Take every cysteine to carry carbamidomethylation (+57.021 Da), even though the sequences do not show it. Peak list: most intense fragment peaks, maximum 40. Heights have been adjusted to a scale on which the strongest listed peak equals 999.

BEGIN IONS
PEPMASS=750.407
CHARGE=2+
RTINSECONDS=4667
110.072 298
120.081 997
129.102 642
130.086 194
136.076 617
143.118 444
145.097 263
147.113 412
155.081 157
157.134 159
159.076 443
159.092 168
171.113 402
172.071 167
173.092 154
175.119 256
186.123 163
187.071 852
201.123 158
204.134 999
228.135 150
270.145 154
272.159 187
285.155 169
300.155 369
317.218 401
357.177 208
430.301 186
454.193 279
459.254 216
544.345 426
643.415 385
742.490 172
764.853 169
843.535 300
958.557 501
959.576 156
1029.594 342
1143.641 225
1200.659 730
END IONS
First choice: DAIGNADTVVNLIGK
Confidence in the match: secure, 99%
Modifications: none | Molecular formula: C64H110N18O23 | Theoretical neutral mass: 1498.7991 Da | Explained intensity: 72% | Species: Ectocarpus siliculosus
Peaks accounted for: 129.10: y1-H2O, 130.09: y1-NH3, 143.12: int(IG-CO), 147.11: y1, 159.08: a2, 171.11: int(IG), 172.07: int(GN), 186.12: y2-H2O, 187.07: b2, 201.12: int(TV), 204.13: y2, 228.14: int(NL), 272.16: a3, 285.16: int(IGN), 300.16: b3, 317.22: y3, 357.18: b4, 430.30: y4, 454.19: b5-NH3, 544.35: y5, 643.42: y6, 742.49: y7, 843.54: y8, 958.56: y9, 1029.59: y10, 1143.64: y11, 1200.66: y12

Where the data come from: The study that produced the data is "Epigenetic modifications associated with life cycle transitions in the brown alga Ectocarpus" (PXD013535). Biological source: Ectocarpus siliculosus. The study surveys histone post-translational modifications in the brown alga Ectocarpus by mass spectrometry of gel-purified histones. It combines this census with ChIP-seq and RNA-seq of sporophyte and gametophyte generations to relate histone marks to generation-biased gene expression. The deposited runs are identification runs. Conditions of this sample: strain: Ec32; material: histones from isolated nuclei; extract: acid-extracted histones, SDS-PAGE gel band, protease digest. Proteolytic enzyme: trypsin. Mass spectrometer Q Exactive HF-X, fragmentation HCD.